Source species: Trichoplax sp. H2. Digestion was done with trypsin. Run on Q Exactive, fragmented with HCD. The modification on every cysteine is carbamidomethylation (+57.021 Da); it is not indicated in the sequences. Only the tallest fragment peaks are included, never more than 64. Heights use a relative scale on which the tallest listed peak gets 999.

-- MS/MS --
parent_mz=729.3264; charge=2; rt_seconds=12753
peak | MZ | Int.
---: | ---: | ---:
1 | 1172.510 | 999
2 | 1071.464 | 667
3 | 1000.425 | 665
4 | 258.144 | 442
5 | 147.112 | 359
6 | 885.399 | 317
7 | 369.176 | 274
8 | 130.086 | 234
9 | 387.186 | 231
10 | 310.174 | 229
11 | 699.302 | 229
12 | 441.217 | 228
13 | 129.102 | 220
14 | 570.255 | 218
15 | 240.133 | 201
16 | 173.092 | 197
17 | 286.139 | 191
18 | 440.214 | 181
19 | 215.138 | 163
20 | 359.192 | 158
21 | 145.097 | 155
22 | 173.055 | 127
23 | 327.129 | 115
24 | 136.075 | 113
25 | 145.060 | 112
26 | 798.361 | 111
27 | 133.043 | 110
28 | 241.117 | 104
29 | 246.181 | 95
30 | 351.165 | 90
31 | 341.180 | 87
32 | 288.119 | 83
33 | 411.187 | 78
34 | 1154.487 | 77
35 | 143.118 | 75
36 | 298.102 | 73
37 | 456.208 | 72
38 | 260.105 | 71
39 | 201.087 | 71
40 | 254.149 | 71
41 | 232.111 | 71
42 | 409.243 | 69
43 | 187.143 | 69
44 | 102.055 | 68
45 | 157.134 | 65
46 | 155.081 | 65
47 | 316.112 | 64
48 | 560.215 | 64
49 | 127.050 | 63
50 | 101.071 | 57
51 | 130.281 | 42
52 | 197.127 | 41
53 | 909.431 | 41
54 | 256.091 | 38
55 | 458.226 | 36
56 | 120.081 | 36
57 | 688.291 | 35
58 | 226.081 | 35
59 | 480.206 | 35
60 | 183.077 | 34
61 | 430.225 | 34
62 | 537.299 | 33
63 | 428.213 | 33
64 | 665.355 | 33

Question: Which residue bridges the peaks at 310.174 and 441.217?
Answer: Between the peaks lies a gap of 131.043, matching methionine (M), for which the residue mass is 131.040.

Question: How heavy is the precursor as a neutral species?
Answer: Applying (m/z − 1.00728) × 2 yields 1456.638 Da.

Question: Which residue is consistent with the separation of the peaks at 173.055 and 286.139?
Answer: Gap of 113.084 observed, consistent with residue mass 113.084 for leucine or isoleucine (L/I).

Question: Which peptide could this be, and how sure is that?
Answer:
1. N(deam)GITADSVEEMYK	0.99

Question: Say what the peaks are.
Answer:
| m/z | ion |
|---|---|
| 1172.510 | y10 |
| 1071.464 | y9 |
| 1000.425 | y8 |
| 258.144 | a3 |
| 147.112 | y1 |
| 885.399 | y7 |
| 369.176 | b4-H2O |
| 130.086 | y1-NH3 |
| 387.186 | b4 |
| 310.174 | y2 |
| 699.302 | y5 |
| 441.217 | y3 |
| 129.102 | y1-H2O |
| 570.255 | y4 |
| 173.092 | int TA |
| 286.139 | b3 |
| 440.214 | b5-H2O |
| 215.138 | int IT |
| 359.192 | a4 |
| 145.097 | int TA-CO |
| 173.055 | b2 |
| 136.075 | imm(Y) |
| 145.060 | a2 |
| 798.361 | y6 |
| 288.119 | int TAD |
| 187.143 | int IT-CO |
| 102.055 | imm(E) |
| 155.081 | int TA-H2O |
| 197.127 | int IT-H2O |
| 458.226 | b5 |
| 430.225 | a5 |